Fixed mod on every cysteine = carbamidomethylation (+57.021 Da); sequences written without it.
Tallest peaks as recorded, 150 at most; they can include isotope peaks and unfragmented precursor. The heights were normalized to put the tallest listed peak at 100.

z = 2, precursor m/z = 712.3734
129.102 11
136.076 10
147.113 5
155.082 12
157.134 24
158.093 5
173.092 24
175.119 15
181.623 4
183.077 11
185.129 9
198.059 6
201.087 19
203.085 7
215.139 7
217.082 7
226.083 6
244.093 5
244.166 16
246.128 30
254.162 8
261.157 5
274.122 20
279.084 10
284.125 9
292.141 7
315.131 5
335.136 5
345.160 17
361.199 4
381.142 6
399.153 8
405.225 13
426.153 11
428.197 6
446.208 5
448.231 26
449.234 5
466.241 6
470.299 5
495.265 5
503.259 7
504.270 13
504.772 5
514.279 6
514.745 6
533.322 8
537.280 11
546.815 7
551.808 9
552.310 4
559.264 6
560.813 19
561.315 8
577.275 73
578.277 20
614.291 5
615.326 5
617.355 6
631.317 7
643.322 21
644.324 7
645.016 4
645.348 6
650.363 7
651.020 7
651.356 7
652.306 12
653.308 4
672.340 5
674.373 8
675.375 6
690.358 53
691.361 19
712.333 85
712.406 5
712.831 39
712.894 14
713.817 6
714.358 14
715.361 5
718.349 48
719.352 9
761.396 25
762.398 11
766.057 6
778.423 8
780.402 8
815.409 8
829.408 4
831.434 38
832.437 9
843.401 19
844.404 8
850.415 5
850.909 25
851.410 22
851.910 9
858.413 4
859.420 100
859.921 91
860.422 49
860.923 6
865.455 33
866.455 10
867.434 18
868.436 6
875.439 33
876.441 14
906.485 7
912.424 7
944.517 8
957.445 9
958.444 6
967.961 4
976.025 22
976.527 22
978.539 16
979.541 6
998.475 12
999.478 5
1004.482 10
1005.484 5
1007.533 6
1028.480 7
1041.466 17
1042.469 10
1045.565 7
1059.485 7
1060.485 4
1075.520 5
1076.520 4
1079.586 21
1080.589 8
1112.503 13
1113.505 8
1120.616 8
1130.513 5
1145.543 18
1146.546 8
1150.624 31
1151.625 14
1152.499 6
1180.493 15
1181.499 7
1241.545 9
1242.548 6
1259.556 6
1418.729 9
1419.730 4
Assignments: 136.076: immonium Y, 158.093: y1-NH3, 175.119: y1, 246.128: a2, 274.122: b2, 345.160: b3, 428.197: b4-H2O, 446.208: b4, 466.241: y3, 537.280: y4, 650.363: y5, 761.396: y6-NH3, 762.398: y6-NH3 isotope, 778.423: y6, 865.455: y7, 866.455: y7 isotope, 978.539: y8, 979.541: y8 isotope, 1079.586: y9, 1080.589: y9 isotope, 1150.624: y10, 1151.625: y10 isotope
Candidate sequences:
1. CLATLSQIAYQR (99%)
Modified residues: only the fixed ones
Formula: C61H102N18O19S
Error: +2.3 ppm
Intensity explained: 16%
Cleavages seen: 9 of 11
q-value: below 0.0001
Stretches of unproven order: C1-L2, Y10-Q11
Looks chimeric with: EATDPRPYEAENAIESWR, 3+, precursor 712.00. Ions: 201.087: b2, 361.199: y2, 448.231: y3, 577.275: y4, 690.358: y5, 875.439: y7, 1004.482: y8, 1075.520: y9, 1130.513: b10, 1259.556: b11

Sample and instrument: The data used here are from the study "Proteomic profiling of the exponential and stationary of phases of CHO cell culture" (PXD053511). The sample comes from Cricetulus griseus. Sample details: strain: CHO-K1GS (non-antibody producing); material: cell pellet; medium: CD FortiCHO with 4 mM L-glutamine; treatment: cycloheximide before harvest; dose: 100 µg/ml for 5 min; time: 96 h (exponential phase). Digestion was done with trypsin. The fragmentation method was HCD, and the measurements were made on Orbitrap Eclipse.